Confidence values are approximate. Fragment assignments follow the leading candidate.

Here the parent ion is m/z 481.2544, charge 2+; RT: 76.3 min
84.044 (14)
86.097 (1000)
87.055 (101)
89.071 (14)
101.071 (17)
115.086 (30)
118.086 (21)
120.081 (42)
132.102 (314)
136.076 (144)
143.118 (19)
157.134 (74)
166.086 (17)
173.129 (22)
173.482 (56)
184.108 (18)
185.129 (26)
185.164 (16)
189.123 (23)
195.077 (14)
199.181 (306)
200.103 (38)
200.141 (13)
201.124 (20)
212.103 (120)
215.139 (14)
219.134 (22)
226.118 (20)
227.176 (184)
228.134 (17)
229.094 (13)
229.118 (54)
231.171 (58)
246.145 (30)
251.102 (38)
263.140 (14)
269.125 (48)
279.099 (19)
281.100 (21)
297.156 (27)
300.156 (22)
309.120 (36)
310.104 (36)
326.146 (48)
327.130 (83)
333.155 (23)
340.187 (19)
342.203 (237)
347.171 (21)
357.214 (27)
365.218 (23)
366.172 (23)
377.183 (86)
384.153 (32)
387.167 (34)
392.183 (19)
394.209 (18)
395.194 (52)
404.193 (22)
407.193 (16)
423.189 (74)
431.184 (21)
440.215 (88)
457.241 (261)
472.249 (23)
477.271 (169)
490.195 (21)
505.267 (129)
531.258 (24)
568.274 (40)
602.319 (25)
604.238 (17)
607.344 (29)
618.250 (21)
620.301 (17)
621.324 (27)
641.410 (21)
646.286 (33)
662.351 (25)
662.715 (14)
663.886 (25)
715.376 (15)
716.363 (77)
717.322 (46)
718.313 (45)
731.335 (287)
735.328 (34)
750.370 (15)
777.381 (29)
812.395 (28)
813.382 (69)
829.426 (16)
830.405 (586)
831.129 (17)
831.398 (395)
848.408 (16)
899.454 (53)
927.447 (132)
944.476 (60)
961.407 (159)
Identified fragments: y1 = 132.102; y2 = 246.145; y4 = 457.241; y5 = 620.301; y6 = 735.328; b2 = 227.176; b3 = 342.203; b4 = 505.267; b5 = 602.319; b6 = 716.363; b7 = 830.405; y2-H2O = 228.134; y2-NH3 = 229.118; y4-NH3 = 440.215; y6-H2O = 717.322; b7-H2O = 812.395; b7-NH3 = 813.382; a2 = 199.181; a4 = 477.271; precursor-H2O++ = 472.249; int. PN-CO = 184.108; int. PN = 212.103; int. NN = 229.094; int. DY-CO = 251.102; int. DY = 279.099; int. PNN = 326.146; int. LDY = 392.183; int. DYPN = 490.195; imm. L/I = 86.097; imm. N = 87.055; imm. Y = 136.076
Top candidate: LLDYPNNL
Chance of being right: 0.99
Other contenders: none in contention
Chemical formula: C44H68N10O14
Monoisotopic mass: 960.4916 Da
Share of listed intensity explained: 60%
Backbone bonds with an ion: 6 of 7
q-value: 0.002
Protein: Ankyrin repeat domain-containing protein 17 (ANKRD17, O75179)
Species: Homo sapiens
Measured neutral mass: 960.494 Da
Residues whose order the peaks leave open: none

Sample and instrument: Species: Homo sapiens. The study characterises the HLA class I immunopeptidome of an Ewing sarcoma cell line expressing HLA-A*02:01 to find presented epitopes of the tumour-associated antigen LOXHD1. Cells were analysed before and after interferon gamma exposure, and the eluted peptides were fractionated into pools before LC-MS. The sample: run type: fraction series; strain: SK-N-MC expressing HLA-A*02:01; material: cells; health: Ewing sarcoma; treatment: untreated; extract: HLA class I peptides (bb7.2 immunoprecipitation); fraction: 1. Digestion: none; peptides measured without protease treatment. Acquired on Orbitrap Fusion.